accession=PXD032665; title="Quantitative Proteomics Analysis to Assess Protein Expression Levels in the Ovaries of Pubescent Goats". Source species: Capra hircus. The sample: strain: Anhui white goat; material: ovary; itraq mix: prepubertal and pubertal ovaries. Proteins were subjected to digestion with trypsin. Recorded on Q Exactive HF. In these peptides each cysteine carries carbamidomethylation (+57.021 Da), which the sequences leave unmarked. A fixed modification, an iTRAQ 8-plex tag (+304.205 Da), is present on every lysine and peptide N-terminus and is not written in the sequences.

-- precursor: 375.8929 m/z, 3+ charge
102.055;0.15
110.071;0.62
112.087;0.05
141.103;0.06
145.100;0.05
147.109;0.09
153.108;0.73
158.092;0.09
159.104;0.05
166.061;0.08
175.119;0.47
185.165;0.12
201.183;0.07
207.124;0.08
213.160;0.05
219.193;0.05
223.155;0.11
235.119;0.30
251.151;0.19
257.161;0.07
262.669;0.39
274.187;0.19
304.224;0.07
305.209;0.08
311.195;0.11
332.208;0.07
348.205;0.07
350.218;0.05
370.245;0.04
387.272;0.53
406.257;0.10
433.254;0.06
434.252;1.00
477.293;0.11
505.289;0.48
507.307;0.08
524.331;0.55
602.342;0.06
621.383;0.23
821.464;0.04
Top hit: EAPHLVR - 99%
Share of listed intensity explained: 81% | Bonds covered: 6 of 6 | Source protein: Alpha-L-iduronidase (IDUA, A0A452G4Q0) | Organism: Capra hircus | Observed mass: 1124.657 Da | Termini: one end was not made by the enzyme
Fragment annotation:
102.055	imm(E)
110.071	imm(H)
112.087	imm(R-NH3)
158.092	y1-NH3
175.119	y1
185.165	internal-LV-CO
207.124	internal-PH-CO
213.160	internal-LV
223.155	internal-HL-CO
235.119	internal-PH
251.151	internal-HL
257.161	y2-NH3
262.669	y4^2
274.187	y2
311.195	y5^2
348.205	internal-PHL
350.218	internal-HLV
370.245	y3-NH3
387.272	y3
406.257	a1
434.252	b1
477.293	a2
505.289	b2
507.307	y4-NH3
524.331	y4
602.342	b3
621.383	y5